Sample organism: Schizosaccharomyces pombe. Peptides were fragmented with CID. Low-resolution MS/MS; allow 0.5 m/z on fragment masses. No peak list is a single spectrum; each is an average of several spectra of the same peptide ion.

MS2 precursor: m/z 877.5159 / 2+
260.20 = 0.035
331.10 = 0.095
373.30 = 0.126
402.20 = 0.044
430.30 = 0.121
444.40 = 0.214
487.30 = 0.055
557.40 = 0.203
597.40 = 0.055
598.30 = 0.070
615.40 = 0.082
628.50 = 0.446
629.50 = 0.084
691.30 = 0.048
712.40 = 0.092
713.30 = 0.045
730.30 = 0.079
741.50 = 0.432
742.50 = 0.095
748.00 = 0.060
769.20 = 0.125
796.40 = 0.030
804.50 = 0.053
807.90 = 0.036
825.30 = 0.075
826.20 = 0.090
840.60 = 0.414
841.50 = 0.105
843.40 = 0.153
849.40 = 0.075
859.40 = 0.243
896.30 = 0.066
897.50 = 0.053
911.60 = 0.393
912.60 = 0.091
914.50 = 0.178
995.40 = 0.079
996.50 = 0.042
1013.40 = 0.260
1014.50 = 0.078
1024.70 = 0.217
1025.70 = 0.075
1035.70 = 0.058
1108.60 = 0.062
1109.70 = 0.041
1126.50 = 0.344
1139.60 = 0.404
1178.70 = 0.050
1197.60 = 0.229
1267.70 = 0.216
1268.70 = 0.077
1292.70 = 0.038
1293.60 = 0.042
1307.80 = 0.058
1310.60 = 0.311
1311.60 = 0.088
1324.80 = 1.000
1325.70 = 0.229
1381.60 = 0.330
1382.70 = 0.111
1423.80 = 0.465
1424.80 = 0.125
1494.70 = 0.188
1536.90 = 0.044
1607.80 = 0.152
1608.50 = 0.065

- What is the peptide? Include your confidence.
  GC(cam)IVGQDLAVLALAIIK (0.99)

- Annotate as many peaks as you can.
  260.20 y2, 331.10 b3, 373.30 y3, 402.20 a4, 430.30 b4, 444.40 y4, 487.30 b5, 557.40 y5, 597.40 b6-H2O, 598.30 b6-NH3, 615.40 b6, 628.50 y6, 629.50 y6 isotope, 712.40 b7-H2O or y14++, 730.30 b7, 741.50 y7, 742.50 y7 isotope, 769.20 y15++, 825.30 b8-H2O, 826.20 b8-NH3, 840.60 y8, 841.50 y8 isotope, 843.40 b8, 896.30 b9-H2O, 911.60 y9, 912.60 y9 isotope, 914.50 b9, 995.40 b10-H2O, 1013.40 b10, 1014.50 b10 isotope, 1024.70 y10, 1025.70 y10 isotope, 1108.60 b11-H2O, 1109.70 b11-H2O isotope, 1126.50 b11, 1139.60 y11, 1197.60 b12, 1267.70 y12, 1268.70 y12 isotope, 1292.70 b13-H2O, 1293.60 b13-NH3, 1307.80 y13-NH3, 1310.60 b13, 1311.60 b13 isotope, 1324.80 y13, 1325.70 y13 isotope, 1381.60 b14, 1382.70 b14 isotope, 1423.80 y14, 1424.80 y14 isotope, 1494.70 b15, 1536.90 y15, 1607.80 b16